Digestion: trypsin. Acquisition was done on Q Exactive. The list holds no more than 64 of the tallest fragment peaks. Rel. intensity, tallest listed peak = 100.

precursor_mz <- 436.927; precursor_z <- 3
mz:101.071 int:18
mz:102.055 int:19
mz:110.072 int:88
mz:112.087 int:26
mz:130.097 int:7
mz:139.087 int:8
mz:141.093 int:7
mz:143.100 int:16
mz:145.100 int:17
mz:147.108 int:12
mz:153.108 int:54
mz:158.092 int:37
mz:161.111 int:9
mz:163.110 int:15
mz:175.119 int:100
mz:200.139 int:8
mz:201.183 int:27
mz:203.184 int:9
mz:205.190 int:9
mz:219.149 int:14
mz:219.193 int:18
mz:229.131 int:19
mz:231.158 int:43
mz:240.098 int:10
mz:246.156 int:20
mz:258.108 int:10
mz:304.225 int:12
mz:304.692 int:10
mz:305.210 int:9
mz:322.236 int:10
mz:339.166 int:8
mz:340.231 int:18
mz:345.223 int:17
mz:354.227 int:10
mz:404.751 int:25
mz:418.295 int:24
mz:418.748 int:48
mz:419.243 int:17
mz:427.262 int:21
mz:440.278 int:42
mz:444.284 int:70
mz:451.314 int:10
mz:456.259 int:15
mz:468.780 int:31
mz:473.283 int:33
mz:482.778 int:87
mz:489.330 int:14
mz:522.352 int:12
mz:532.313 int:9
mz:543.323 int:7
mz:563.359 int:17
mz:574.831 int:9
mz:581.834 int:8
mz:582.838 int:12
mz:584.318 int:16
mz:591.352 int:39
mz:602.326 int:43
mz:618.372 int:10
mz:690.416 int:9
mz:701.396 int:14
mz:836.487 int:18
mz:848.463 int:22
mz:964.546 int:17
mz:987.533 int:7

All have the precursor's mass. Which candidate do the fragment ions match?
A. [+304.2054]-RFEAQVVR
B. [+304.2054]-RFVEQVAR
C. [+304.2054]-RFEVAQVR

[+304.2054]-RFVEQVAR, choice B.

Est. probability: 99%
Fragment ions: 101.071 [imm Q]; 102.055 [imm E]; 112.087 [imm R-17]; 158.092 [y1-17]; 175.119 [y1]; 229.131 [y2-17]; 231.158 [b1^2]; 240.098 [EQ-18 internal]; 246.156 [y2]; 258.108 [EQ internal]; 304.692 [b2^2]; 305.210 [tag ion]; 345.223 [y3]; 354.227 [b3^2]; 418.748 [b4^2]; 456.259 [y4-17]; 473.283 [y4]; 482.778 [b5^2]; 532.313 [b6^2]; 584.318 [y5-18]; 591.352 [b2-17]; 602.326 [y5]; 690.416 [b3-17]; 701.396 [y6]; 836.487 [b4]; 848.463 [y7]; 964.546 [b5]